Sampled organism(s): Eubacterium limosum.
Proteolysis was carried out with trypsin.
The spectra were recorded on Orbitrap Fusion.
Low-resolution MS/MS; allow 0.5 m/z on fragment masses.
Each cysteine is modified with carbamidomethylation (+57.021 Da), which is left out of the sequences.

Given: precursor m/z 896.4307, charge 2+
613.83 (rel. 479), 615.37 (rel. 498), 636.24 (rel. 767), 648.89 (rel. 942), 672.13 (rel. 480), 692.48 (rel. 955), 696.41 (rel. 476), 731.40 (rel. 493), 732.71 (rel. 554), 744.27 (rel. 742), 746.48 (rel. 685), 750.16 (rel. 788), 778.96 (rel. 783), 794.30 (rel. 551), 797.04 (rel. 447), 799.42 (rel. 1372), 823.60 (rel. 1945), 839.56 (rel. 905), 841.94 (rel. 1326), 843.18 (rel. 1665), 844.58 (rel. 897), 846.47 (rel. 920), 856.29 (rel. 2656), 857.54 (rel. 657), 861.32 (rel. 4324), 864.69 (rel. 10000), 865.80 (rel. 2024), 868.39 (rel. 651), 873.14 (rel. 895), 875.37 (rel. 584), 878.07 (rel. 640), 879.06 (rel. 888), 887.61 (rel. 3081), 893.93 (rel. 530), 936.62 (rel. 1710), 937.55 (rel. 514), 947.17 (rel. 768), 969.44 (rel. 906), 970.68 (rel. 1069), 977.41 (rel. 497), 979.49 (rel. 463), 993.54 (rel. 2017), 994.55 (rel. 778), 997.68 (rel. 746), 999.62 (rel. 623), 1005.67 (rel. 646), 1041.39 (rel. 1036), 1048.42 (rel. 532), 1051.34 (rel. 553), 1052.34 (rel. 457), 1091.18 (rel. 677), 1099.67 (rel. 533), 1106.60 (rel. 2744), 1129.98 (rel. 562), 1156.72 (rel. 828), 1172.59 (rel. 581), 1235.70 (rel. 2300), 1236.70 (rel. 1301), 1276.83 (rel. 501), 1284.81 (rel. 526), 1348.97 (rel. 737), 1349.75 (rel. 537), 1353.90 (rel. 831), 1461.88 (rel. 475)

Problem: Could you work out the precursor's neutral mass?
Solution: The calculation (m/z − 1.00728) × 2 returns 1790.847 Da.

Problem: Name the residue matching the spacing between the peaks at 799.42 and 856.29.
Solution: Delta = 56.87; match: glycine (G) (residue mass 57.02).

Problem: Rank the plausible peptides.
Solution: AAGMLLEHIGYM(ox)NEAR
Est. probability: 99%

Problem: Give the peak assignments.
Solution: 636.24 [y5]; 731.40 [y12++]; 797.04 [y13++]; 799.42 [y6]; 823.60 [b8]; 839.56 [y7-NH3]; 856.29 [y7]; 861.32 [y15++]; 887.61 [parent-H2O++]; 936.62 [b9]; 937.55 [b9 13C]; 969.44 [y8]; 993.54 [b10]; 994.55 [b10 13C]; 1106.60 [y9]; 1156.72 [b11]; 1235.70 [y10]; 1236.70 [y10 13C]; 1461.88 [y12]

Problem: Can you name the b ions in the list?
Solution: b8, b9, b10 and b11.